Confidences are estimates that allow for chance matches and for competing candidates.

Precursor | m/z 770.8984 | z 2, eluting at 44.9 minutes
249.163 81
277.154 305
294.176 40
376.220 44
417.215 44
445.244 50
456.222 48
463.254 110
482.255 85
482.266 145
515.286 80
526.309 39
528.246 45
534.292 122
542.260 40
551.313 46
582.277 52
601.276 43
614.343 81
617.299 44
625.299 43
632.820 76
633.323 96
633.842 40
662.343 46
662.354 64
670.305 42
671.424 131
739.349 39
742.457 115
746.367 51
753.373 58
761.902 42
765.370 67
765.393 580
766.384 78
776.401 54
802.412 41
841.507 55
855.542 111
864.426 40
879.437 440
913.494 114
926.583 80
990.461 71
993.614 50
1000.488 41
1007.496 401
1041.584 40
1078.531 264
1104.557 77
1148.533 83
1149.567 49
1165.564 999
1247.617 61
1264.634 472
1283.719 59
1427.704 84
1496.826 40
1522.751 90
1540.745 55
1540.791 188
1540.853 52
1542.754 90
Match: LYVSAQNPWTSFK
How sure: 99%
PTMs: none; Molecular formula: C73H105N17O20; Monoisotopic mass: 1539.7722 Da; Explained intensity: 64%; Taxon: Chryseobacterium nematophagum; Observed mass: 1539.782 Da; Order taken from the database: P8-W9, T10-S11, F12-K13
Identified fragments:
y2: 294.176
y4: 482.266
y6: 765.393
y7: 879.437
y8: 1007.496
y9: 1078.531
y10: 1165.564
y11: 1264.634
y11²⁺: 632.820
y12: 1427.704
b2: 277.154
b3: 376.220
b4: 463.254
b5: 534.292
b6: 662.354
b7: 776.401
b11: 1247.617
y8-NH3: 990.461
y10-NH3: 1148.533
b4-H2O: 445.244
a2: 249.163
precursor-H2O²⁺: 761.902
y11²⁺ iso1: 633.323

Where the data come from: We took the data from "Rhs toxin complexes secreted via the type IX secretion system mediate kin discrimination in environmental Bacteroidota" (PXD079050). Species sampled: Chryseobacterium nematophagum. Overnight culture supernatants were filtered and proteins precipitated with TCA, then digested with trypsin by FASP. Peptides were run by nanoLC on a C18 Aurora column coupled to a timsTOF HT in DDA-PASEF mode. The sample: material: culture supernatant (secreted proteins); genotype: wild type; time: overnight culture; extract: TCA precipitation. The peptides result from digestion with trypsin. The instrument used was timsTOF HT.